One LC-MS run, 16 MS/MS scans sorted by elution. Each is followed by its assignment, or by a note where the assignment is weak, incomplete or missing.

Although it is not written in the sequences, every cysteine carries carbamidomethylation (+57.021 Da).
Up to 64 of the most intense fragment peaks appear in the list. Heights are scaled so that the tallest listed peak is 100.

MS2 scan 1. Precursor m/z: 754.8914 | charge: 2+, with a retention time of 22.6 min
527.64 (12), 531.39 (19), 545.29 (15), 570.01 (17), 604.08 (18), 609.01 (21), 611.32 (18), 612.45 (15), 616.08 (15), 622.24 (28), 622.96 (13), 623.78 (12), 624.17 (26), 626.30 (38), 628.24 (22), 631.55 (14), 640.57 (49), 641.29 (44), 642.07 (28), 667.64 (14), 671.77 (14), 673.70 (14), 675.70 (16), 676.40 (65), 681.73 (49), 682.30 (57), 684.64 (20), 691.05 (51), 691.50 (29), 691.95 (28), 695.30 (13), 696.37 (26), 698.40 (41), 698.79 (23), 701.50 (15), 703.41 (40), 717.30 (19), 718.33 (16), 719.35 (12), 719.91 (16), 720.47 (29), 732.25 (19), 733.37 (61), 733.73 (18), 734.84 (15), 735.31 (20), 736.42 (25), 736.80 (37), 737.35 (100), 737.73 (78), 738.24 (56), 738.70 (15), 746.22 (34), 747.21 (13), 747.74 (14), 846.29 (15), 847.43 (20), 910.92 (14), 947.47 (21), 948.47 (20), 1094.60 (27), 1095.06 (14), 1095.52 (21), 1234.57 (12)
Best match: TGKQFTEGERVEK
Certainty: high
Explained peaks:
| m/z | ion |
|---|---|
| 531.39 | y4 |
| 545.29 | b5-NH3 |
| 717.30 | y6 |
| 746.22 | p-H2O^2 |
| 846.29 | y7 |
| 947.47 | y8 |
| 1094.60 | y9 |

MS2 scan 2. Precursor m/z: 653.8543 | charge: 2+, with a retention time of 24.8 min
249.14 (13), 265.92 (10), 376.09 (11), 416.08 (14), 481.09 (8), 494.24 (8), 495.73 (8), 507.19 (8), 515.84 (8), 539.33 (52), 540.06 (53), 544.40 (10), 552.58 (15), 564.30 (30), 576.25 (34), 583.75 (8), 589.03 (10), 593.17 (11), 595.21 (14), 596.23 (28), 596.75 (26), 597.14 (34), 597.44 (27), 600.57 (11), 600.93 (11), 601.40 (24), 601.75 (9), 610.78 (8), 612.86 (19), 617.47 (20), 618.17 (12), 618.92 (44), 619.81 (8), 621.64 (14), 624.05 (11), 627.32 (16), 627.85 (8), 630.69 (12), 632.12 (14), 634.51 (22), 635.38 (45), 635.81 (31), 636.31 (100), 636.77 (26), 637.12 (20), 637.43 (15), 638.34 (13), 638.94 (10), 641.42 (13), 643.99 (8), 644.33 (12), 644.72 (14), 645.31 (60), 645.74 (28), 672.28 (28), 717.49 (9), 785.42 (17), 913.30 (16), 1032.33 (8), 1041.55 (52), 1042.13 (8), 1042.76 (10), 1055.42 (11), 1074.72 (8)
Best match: HQQQLQQQLR
Certainty: very high
Explained peaks:
| m/z | ion |
|---|---|
| 249.14 | b2-NH3 |
| 265.92 | b2 |
| 376.09 | b3-H2O |
| 416.08 | y3 |
| 494.24 | a4 |
| 544.40 | y4 |
| 618.17 | b5-NH3 |
| 635.38 | b5 |
| 644.72 | p-H2O^2 |
| 672.28 | y5 |
| 785.42 | y6 |
| 913.30 | y7 |
| 1041.55 | y8 |

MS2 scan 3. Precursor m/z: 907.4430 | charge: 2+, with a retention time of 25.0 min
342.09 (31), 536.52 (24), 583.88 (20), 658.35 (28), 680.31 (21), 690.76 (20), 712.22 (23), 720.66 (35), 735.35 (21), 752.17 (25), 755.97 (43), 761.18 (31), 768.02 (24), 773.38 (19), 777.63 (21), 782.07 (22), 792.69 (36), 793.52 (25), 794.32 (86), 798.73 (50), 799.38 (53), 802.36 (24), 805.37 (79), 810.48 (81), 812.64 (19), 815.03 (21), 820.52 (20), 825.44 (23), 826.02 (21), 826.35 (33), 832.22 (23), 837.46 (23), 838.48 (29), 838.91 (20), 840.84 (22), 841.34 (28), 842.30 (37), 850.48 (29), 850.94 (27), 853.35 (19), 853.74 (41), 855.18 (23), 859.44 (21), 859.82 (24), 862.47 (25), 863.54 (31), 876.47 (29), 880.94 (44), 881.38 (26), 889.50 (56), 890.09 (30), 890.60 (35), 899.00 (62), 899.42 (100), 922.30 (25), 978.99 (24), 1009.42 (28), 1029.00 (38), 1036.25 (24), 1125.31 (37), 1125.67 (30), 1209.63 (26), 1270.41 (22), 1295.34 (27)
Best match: CKANSEATLGTYKGDAK
Certainty: high
Explained peaks:
| m/z | ion |
|---|---|
| 342.09 | b3-H2O |
| 761.18 | b7 |
| 862.47 | b8 |

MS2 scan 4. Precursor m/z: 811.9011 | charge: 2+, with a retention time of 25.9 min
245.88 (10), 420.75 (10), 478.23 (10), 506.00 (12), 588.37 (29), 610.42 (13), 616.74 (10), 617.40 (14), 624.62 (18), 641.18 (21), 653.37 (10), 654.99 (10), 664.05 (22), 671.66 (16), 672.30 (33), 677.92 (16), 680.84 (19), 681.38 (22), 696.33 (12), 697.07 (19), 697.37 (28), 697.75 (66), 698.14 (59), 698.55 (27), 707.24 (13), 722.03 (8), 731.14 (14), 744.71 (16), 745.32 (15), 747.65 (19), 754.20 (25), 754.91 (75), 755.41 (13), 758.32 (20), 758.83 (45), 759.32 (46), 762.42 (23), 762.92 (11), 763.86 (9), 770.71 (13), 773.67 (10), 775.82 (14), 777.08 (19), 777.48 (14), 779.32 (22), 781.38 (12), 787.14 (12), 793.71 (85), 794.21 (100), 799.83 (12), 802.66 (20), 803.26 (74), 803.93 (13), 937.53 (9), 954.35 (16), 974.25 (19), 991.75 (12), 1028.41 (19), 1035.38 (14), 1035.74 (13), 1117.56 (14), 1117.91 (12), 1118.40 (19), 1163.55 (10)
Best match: YVQDYNHDKVVSR
Certainty: very high
Explained peaks:
| m/z | ion |
|---|---|
| 420.75 | y7^2 |
| 588.37 | y5 |
| 680.84 | y11^2 |
| 803.26 | p-H2O^2 |
| 937.53 | y8-NH3 |
| 954.35 | y8 |
| 1035.38 | b8 |
| 1117.56 | y9 |
| 1163.55 | b9 |

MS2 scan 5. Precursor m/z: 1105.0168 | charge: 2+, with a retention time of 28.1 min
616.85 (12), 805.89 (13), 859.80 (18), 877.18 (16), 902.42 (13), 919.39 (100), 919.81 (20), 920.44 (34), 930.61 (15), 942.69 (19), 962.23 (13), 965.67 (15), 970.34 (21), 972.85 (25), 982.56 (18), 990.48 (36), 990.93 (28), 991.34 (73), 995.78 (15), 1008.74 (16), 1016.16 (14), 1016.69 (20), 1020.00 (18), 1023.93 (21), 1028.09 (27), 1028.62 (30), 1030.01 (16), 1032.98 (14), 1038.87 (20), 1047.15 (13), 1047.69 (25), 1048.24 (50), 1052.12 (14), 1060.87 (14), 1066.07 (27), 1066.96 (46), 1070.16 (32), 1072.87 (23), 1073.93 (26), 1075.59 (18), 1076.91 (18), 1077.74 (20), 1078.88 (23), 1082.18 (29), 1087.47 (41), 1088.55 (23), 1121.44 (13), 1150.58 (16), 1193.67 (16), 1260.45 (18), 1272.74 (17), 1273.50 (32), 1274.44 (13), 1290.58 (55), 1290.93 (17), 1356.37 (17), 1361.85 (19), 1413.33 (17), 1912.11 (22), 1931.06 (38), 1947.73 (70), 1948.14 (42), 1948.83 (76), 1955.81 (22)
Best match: RPAVASNTYQSDATQAGGGDSR
Certainty: high
Explained peaks:
| m/z | ion |
|---|---|
| 902.42 | y10-NH3 |
| 919.39 | y10 |
| 1088.55 | b10 |
| 1121.44 | y12 |
| 1290.58 | b12 |
| 1947.73 | b20 |
| 1955.81 | y20 |

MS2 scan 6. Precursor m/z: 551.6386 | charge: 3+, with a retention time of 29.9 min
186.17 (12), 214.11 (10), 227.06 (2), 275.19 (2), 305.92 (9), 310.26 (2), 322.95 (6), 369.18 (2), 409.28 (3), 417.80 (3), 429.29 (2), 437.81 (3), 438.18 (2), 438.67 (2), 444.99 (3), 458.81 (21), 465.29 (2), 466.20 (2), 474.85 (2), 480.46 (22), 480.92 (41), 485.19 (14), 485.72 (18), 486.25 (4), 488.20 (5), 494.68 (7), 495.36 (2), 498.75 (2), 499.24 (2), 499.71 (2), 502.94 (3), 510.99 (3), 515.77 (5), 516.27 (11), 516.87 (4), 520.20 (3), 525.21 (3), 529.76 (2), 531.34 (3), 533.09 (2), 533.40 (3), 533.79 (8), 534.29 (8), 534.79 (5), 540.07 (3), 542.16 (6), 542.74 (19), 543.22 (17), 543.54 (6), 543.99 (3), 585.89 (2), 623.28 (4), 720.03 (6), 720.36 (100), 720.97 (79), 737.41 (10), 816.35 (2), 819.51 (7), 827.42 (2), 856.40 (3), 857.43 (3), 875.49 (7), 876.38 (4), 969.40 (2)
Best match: NVPLKNAPPVSASGSSK
Certainty: high
Explained peaks:
| m/z | ion |
|---|---|
| 186.17 | a2 |
| 214.11 | b2 |
| 417.80 | b8^2 |
| 458.81 | y10^2 |
| 465.29 | y5 |
| 480.92 | y15^3 |
| 485.19 | y11-H2O^2 |
| 516.27 | b10^2 |
| 534.29 | b5-H2O |
| 542.74 | y12-NH3^2 or y12-H2O^2 |
| 623.28 | y7 |
| 720.36 | y15^2 |
| 737.41 | b7 |
| 819.51 | y9 |

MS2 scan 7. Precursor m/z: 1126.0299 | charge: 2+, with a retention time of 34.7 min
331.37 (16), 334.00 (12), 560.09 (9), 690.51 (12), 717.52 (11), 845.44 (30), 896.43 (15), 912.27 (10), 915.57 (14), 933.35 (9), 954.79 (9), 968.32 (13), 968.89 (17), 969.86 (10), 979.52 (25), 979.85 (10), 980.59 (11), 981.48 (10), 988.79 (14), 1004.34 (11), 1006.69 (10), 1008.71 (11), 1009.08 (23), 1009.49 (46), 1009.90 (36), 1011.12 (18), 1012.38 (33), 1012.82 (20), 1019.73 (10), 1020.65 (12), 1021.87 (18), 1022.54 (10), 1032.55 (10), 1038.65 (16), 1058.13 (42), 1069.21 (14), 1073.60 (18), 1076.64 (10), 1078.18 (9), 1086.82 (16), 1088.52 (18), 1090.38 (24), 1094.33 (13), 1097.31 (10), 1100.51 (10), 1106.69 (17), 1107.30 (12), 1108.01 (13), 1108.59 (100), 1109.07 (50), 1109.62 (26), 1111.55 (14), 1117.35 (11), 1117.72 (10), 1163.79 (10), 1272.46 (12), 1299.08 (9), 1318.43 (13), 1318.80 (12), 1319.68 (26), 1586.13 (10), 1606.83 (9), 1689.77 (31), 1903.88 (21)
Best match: HPNITPGTDSHDYVNSNLNR
Certainty: high
Explained peaks:
| m/z | ion |
|---|---|
| 915.57 | b9-H2O |
| 933.35 | b9 |
| 979.52 | y8 |
| 1009.08 | y18^2 |
| 1020.65 | b10 |
| 1094.33 | y9 |
| 1117.35 | p-H2O^2 |
| 1272.46 | b12 |
| 1318.43 | y11 |

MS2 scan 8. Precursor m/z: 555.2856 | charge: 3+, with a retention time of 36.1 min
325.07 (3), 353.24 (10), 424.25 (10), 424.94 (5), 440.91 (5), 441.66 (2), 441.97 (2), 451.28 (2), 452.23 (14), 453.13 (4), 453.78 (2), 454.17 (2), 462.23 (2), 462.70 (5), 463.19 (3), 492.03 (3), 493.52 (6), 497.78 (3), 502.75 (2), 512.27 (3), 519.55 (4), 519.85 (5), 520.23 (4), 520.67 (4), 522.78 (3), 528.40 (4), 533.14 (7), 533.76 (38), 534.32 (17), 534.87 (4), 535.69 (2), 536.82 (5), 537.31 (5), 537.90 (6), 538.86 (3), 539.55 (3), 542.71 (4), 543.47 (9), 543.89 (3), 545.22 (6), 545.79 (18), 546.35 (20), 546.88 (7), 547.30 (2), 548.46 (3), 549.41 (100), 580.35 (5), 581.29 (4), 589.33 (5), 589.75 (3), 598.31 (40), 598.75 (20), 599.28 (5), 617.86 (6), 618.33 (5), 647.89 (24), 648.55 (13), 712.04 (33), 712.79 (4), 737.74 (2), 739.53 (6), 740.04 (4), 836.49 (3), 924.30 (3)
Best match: QLGAVEGPLEHPSSSR
Certainty: high
Explained peaks:
| m/z | ion |
|---|---|
| 353.24 | b4-NH3 |
| 533.76 | y10^2 or y5 |
| 549.41 | p-H2O^3 |
| 598.75 | y11^2 |
| 647.89 | y12^2 |
| 712.04 | y14^2 |

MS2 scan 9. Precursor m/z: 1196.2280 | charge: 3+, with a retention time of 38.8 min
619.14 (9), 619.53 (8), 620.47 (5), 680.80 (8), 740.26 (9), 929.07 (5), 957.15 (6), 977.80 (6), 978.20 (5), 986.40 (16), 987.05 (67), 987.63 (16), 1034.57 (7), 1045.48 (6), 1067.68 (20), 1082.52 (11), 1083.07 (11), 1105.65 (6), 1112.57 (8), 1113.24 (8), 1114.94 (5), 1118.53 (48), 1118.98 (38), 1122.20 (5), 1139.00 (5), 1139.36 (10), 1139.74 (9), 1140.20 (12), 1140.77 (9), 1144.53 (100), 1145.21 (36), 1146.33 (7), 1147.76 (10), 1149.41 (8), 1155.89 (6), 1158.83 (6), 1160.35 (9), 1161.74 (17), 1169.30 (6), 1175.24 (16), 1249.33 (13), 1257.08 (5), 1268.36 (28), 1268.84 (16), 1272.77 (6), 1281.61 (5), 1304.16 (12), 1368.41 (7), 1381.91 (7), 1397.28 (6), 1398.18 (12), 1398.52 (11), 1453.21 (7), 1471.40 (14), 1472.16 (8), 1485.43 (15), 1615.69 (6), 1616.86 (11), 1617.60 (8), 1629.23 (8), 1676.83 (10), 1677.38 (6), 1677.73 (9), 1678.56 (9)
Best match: M(ox)SPGGSIFTSAPNQSHPPGSASDKGESGPGEPPHLR
Certainty: high
Explained peaks:
| m/z | ion |
|---|---|
| 619.14 | y5 |
| 680.80 | y13^2 |
| 929.07 | y19-H2O^2 |
| 986.40 | y20^2 |
| 1034.57 | b11-H2O |
| 1118.53 | y34^3 |
| 1149.41 | b12 |
| 1268.36 | y25^2 |
| 1471.40 | y29^2 |
| 1616.86 | y16-NH3 |
| 1676.83 | y34^2 |

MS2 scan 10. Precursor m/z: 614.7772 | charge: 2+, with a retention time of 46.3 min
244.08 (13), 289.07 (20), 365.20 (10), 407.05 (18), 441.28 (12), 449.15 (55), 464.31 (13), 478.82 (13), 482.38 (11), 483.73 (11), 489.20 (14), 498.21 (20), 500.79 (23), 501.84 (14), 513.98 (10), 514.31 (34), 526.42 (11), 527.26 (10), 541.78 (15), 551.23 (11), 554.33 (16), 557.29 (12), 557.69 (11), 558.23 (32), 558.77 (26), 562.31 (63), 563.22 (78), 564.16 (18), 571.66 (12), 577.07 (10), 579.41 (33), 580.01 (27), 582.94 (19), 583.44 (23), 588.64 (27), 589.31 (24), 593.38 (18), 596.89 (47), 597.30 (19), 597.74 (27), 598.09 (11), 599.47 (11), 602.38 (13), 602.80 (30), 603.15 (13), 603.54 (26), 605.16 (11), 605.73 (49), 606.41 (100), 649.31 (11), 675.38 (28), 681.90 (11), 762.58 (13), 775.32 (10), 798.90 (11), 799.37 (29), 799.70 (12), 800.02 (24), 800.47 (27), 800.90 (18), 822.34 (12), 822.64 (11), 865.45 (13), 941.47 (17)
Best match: SDGM(ox)FLLCGGR
Certainty: very high
Explained peaks:
| m/z | ion |
|---|---|
| 289.07 | y3 |
| 407.05 | b4 |
| 449.15 | y4 |
| 513.98 | y9^2 |
| 554.33 | b5 |
| 562.31 | y5 |
| 605.73 | p-H2O^2 |
| 649.31 | b6-H2O |
| 675.38 | y6 |
| 822.34 | y7 |

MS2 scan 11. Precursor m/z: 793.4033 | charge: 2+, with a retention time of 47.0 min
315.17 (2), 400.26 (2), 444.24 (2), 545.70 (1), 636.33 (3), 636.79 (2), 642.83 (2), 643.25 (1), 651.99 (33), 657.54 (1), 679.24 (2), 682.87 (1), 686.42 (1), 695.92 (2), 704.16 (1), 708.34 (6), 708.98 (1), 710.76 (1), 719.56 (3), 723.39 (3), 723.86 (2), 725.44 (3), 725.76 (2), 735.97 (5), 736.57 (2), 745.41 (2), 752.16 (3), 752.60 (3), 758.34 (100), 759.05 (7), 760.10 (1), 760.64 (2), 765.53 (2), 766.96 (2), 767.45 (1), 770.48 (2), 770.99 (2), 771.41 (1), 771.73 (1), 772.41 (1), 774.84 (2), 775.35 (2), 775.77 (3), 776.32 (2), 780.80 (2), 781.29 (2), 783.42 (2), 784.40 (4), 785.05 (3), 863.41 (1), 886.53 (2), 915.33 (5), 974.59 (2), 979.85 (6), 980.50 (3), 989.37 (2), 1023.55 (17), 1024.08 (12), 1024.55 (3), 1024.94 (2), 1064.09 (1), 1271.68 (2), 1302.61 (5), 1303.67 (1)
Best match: GLLPDTHEFSATAAR
Certainty: high
Explained peaks:
| m/z | ion |
|---|---|
| 642.83 | y12-H2O^2 |
| 651.99 | y12^2 |
| 708.34 | y13^2 |
| 723.39 | y7 |
| 784.40 | p-H2O^2 |
| 1302.61 | y12 |
| 1303.67 | y12 iso1 |

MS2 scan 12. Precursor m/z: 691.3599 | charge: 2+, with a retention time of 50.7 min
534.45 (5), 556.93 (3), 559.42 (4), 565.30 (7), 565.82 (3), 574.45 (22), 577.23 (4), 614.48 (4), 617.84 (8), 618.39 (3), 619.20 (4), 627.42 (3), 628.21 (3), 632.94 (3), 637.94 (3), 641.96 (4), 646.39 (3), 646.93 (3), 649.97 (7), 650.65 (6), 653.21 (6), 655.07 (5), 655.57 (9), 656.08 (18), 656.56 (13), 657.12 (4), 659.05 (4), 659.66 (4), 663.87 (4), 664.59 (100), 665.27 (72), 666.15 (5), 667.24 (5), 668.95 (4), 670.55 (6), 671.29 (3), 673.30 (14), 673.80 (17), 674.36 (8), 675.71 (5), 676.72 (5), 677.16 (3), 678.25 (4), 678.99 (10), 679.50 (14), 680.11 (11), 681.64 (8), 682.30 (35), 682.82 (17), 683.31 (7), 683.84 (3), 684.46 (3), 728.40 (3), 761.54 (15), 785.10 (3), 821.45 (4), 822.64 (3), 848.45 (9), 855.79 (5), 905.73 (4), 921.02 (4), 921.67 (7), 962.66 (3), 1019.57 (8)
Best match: FSQGNSPSFGILK
Certainty: very high
Explained peaks:
| m/z | ion |
|---|---|
| 574.45 | y11^2 |
| 646.39 | y6-H2O |
| 664.59 | y6 |
| 682.30 | p-H2O^2 |
| 761.54 | y7 |
| 848.45 | y8 |
| 962.66 | y9 |
| 1019.57 | y10 |

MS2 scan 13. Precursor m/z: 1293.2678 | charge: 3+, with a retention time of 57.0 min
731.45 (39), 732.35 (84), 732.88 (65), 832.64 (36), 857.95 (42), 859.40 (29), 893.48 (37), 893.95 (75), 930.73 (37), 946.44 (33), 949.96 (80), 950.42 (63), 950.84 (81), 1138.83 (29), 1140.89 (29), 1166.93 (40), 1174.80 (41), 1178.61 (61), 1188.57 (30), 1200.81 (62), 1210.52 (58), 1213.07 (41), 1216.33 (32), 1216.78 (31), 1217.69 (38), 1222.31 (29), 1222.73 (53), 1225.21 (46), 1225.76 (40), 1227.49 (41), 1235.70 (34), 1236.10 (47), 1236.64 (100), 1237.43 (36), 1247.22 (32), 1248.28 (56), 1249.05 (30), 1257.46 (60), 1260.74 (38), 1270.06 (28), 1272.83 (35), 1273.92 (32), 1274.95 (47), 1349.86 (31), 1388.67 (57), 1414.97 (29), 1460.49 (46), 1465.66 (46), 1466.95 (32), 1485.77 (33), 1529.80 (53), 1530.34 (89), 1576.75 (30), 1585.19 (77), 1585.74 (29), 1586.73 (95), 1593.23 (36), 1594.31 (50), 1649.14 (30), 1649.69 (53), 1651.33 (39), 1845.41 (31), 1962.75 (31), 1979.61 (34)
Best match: TLM(ox)MSLQDDDQNAGTTQIIAKPTPNDDDTPFQPSR
Certainty: low
Close rivals: TLMM(ox)SLQDDDQNAGTTQIIAKPTPNDDDTPFQPSR - low
Positional isomers that this scan does not fully resolve.
Explained peaks under the best match:
| m/z | ion |
|---|---|
| 731.45 | y6 |
| 832.64 | y7 |
| 949.96 | y17^2 |
| 1222.31 | y33^3 |
| 1236.10 | y23^2 |
| 1388.67 | y12 |
| 1586.73 | y14 |
| 1593.23 | y29^2 |
| 1649.69 | y30^2 |

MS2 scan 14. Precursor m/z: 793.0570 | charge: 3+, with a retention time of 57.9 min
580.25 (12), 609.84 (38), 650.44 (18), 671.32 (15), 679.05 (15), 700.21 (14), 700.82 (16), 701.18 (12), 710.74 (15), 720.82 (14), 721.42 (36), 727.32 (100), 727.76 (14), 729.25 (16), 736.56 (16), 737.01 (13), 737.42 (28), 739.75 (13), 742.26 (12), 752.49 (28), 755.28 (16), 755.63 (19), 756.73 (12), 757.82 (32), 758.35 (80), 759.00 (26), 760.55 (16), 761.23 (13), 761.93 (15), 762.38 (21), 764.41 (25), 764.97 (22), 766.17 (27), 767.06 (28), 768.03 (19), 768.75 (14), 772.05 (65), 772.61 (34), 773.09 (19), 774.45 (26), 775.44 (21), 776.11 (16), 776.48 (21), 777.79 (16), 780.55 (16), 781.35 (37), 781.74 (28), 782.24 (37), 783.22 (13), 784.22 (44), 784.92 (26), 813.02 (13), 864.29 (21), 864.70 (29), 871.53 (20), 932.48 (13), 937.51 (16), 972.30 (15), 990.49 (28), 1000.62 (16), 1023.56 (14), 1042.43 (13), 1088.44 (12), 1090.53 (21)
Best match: GCNVNEDKEIPALSLSPCVFK
Certainty: high
Explained peaks:
| m/z | ion |
|---|---|
| 580.25 | b10^2 |
| 609.84 | y11^2 |
| 650.44 | y5 |
| 720.82 | b13^2 or y19^3 |
| 737.42 | y6 |
| 764.41 | b14^2 |
| 864.70 | b16^2 |
| 937.51 | y8 |
| 1023.56 | y18^2 |

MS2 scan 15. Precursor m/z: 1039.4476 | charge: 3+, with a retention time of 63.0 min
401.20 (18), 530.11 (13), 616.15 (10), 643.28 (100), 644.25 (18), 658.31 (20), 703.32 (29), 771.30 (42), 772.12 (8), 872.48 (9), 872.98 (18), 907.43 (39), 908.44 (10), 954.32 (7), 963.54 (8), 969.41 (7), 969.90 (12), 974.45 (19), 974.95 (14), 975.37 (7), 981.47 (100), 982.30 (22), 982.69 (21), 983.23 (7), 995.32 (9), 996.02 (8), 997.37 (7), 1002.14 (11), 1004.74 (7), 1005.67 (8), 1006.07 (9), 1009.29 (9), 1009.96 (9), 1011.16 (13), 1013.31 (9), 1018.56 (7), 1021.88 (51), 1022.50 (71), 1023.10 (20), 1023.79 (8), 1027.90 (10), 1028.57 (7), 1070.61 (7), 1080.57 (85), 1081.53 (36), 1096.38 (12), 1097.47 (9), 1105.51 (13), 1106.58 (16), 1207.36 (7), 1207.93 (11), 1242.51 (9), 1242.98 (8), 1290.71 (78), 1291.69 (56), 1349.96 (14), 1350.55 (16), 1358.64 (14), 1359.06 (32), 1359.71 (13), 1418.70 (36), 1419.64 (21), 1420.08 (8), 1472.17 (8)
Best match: DNNFDSFSRFDSFNTSEAGAGFSSQPER
Certainty: low
Explained peaks:
| m/z | ion |
|---|---|
| 401.20 | y3 |
| 616.15 | y5 |
| 703.32 | y6 |
| 907.43 | y8 |
| 908.44 | y8 iso1 |
| 1006.07 | b17^2 |
| 1018.56 | y10-NH3 |
| 1105.51 | b20^2 |
| 1106.58 | y11 |
| 1207.93 | b22^2 |
| 1359.06 | b25^2 |

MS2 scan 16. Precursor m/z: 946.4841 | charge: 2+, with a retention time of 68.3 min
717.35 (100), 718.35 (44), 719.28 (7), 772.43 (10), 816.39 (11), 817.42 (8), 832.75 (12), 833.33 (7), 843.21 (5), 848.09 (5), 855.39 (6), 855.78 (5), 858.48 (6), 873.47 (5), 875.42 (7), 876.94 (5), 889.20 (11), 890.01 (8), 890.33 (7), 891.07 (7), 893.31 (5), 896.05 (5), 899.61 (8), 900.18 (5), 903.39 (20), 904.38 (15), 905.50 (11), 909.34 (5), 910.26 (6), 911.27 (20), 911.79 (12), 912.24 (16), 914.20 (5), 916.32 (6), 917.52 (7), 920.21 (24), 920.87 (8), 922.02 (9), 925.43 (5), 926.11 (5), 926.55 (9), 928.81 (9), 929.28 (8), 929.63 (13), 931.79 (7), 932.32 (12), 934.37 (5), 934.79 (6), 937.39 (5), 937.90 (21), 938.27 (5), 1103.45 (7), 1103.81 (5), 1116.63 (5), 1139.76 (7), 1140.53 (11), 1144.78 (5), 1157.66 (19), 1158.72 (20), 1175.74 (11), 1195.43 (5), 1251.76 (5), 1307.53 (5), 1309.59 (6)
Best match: QLTLEGFSLSVPADQMR
Certainty: high
Explained peaks:
| m/z | ion |
|---|---|
| 717.35 | y6 |
| 718.35 | y6 iso1 |
| 772.43 | b7-NH3 |
| 816.39 | y7 |
| 858.48 | b8-H2O |
| 903.39 | y8 |
| 904.38 | y8 iso1 |
| 1157.66 | b11-H2O |
| 1158.72 | b11-NH3 |
| 1175.74 | b11 |

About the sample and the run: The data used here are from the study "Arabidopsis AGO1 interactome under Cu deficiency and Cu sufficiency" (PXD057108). The sample was taken from Arabidopsis thaliana. Sample details: strain: Col-0; material: seedlings; time: 12 days growth; extract: Strep-Tactin affinity purification of TST-AGO1 complexes. Peptides were generated by digestion with trypsin. Mass spectrometer Orbitrap Fusion, fragmentation CID. Fragment m/z values are accurate only to about 0.5.